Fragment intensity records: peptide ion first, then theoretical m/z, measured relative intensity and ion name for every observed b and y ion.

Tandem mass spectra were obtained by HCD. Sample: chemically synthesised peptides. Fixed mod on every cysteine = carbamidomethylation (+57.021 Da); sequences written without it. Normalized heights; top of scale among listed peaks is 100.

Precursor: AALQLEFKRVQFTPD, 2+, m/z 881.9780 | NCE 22
231.10	18	y2
256.17	4	b3
332.15	9	y3
384.22	6	b4
479.21	2	y4
497.31	5	b5
607.27	2	y5
626.35	6	b6
642.87	7	b11^2+
690.37	2	y11^2+
706.34	2	y6
716.41	23	b12^2+
754.40	5	y12^2+
766.93	100	b13^2+
773.42	3	b7
810.94	9	y13^2+
815.46	6	b14^2+
846.46	2	y14^2+
862.44	10	y7
901.51	3	b8
990.54	4	y8
1057.62	3	b9
1137.61	6	y9
1156.68	5	b10
1266.65	4	y10
1284.74	3	b11
1379.73	4	y11
1431.81	4	b12
1532.86	4	b13

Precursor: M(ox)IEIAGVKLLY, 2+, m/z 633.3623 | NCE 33
182.08	26	y1
261.13	77	b2
295.17	15	y2
390.17	100	b3
408.25	2	y3
429.74	3	b8^2+
486.28	12	b9^2+
503.25	16	b4
536.34	34	y4
574.29	6	b5
631.31	10	b6
635.41	3	y5
692.43	20	y6
730.38	20	b7
763.47	31	y7
858.48	6	b8
876.56	21	y8
971.56	20	b9
1005.60	31	y9
1084.64	5	b10
1118.68	3	y10

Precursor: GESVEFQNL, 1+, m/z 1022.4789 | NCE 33
132.10	20	y1
187.07	84	b2
246.14	54	y2
274.10	100	b3
373.17	30	b4
374.20	30	y3
502.21	63	b5
521.27	16	y4
649.28	17	b6
777.34	8	b7

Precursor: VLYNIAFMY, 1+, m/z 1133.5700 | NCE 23
213.16	2	b2
313.12	3	y2
376.22	3	b3
460.19	4	y3
490.27	34	b4
531.23	3	y4
603.35	69	b5
644.31	10	y5
674.39	82	b6
758.35	10	y6
821.46	100	b7
921.42	11	y7
952.50	95	b8
1034.50	1	y8

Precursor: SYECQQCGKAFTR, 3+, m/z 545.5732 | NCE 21
251.10	27	b2
380.15	7	b3
420.21	3	y7^2+
484.24	4	y8^2+
548.27	8	y9^2+
628.29	35	y10^2+
692.81	100	y11^2+

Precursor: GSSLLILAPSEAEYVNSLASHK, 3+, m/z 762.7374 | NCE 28
147.11	3	y1
232.09	4	b3
284.17	2	y2
345.18	13	b4
371.20	5	y3
442.24	5	y4
458.26	18	b5
571.34	12	b6
674.33	3	y12^2+
684.43	2	b7
717.85	3	y13^2+
755.47	3	b8
756.40	11	y7
766.37	100	y14^2+
801.89	54	y15^2+
855.47	6	y8
858.43	40	y16^2+
914.98	31	y17^2+
971.52	11	y18^2+
1018.53	7	y9
1147.57	6	y10
1218.61	4	y11
1347.65	2	y12
1434.69	2	y13
1531.74	7	y14

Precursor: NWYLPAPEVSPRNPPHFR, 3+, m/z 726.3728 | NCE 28
175.12	2	y1
301.13	16	b2
464.19	25	b3
577.28	3	b4
603.83	1	y10^2+
653.35	1	y5
716.88	8	y12^2+
752.39	3	y13^2+
800.92	100	y14^2+
857.46	27	y15^2+
938.99	34	y16^2+

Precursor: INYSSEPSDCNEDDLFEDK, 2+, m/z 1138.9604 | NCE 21
147.11	2	y1
228.13	8	b2
262.14	7	y2
391.18	13	y3
478.23	9	b4
538.25	13	y4
565.26	2	b5
651.33	5	y5
694.30	41	b6
766.36	4	y6
792.31	9	y13^2+
878.39	4	b8
881.39	3	y7
900.35	3	y15^2+
943.87	7	y16^2+
993.42	5	b9
1025.40	35	y17^2+
1082.42	6	y18^2+
1124.47	3	y9
1153.45	2	b10
1284.50	6	y10
1396.53	3	b12
1399.53	6	y11
1486.56	5	y12
1583.62	100	y13
1626.59	2	b14
1712.66	9	y14
1739.67	3	b15
1799.69	8	y15
1886.72	11	y16
1886.74	11	b16

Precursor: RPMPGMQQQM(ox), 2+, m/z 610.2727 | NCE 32
166.05	92	y1
254.16	46	b2
294.11	23	y2
335.66	3	b6^2+
385.20	100	b3
399.69	12	b7^2+
422.17	5	y3
463.72	12	b8^2+
482.25	3	b4
527.75	5	b9^2+
539.28	43	b5
550.23	2	y4
670.32	94	b6
798.37	90	b7
835.34	18	y7
926.43	75	b8
1054.49	33	b9

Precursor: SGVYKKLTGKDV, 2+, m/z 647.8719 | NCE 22
244.13	7	b3
407.19	3	b4
418.23	7	y4
519.28	9	y5
526.31	12	y9^2+
531.82	100	b10^2+
575.85	10	y10^2+
589.33	90	b11^2+
604.36	4	y11^2+
632.36	7	y6
663.38	6	b6
760.46	10	y7
776.47	7	b7
877.51	7	b8
888.55	6	y8
1051.61	9	y9

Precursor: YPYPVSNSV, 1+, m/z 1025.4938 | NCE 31
205.12	6	y2
261.12	55	b2
319.16	2	y3
406.19	13	y4
424.19	20	b3
505.26	2	y5
521.24	15	b4
602.31	100	y6
620.31	15	b5
707.34	4	b6
765.38	14	y7
821.38	4	b7
862.43	11	y8
908.41	3	b8

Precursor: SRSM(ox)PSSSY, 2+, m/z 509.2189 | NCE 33
182.08	100	y1
239.61	5	b4^2+
244.14	3	b2
269.11	69	y2
331.17	7	b3
331.65	16	b6^2+
356.15	7	y3
375.17	5	b7^2+
418.68	4	b8^2+
478.21	97	b4
540.23	18	y5
662.29	50	b6
749.32	55	b7
836.36	41	b8

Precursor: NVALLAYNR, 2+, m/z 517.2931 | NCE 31
175.12	4	y1
214.12	41	b2
285.16	32	b3
289.16	2	y2
318.68	1	y5^2+
375.22	1	y6^2+
398.24	7	b4
452.23	10	y3
511.32	1	b5
523.26	34	y4
582.36	1	b6
636.35	46	y5
749.43	39	y6
820.47	100	y7
919.54	1	y8

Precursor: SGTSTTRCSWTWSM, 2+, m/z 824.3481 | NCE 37
145.06	14	b2
150.06	80	y1
237.09	100	y2
246.11	14	b3
423.17	6	y3
691.34	36	b7
851.37	22	b8
938.40	43	b9
1113.46	6	y8
1124.48	47	b10
1214.51	6	y9
1225.53	80	b11
1315.56	6	y10
1402.59	5	y11
1411.61	5	b12